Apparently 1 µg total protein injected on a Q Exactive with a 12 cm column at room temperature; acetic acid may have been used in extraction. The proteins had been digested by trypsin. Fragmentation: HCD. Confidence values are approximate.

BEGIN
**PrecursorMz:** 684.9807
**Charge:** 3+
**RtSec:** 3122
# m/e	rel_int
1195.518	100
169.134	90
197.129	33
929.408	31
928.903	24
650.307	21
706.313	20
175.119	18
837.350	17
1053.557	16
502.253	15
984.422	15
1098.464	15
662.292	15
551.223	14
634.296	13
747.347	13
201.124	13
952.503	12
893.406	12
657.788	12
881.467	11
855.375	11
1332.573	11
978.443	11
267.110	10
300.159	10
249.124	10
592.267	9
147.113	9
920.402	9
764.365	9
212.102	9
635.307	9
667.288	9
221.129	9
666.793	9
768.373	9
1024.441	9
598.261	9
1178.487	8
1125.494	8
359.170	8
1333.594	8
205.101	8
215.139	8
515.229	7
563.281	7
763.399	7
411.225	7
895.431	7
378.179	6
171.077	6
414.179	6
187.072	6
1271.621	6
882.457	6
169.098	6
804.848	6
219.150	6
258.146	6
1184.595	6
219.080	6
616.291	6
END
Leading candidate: PVFTFEHPNFMNSSNER
Match confidence: 99%
Formula: C91H129N25O28S
Calculated mass: 2051.9160 Da
Precursor error: +2.1 ppm
Bonds covered: 12 of 16
Measured neutral mass: 2051.920 Da
Fragment assignments: y1 (175.119), y5 (592.267), y6 (706.313), y7 (837.350), y8 (984.422), y9 (1098.464), y10 (1195.518), y10++ (598.261), y11 (1332.573), y11++ (666.793), y13++ (804.848), y14++ (855.375), y15++ (928.903), y16++ (978.443), b2 (197.129), y10-NH3 (1178.487), y11-H2O++ (657.788), y15-NH3++ (920.402), a2 (169.134), int PN (212.102), int FT-CO (221.129), int FT (249.124), int EH (267.110), int PNF (359.170), int FEH (414.179), int TFEH (515.229), y15++ isotope (929.408)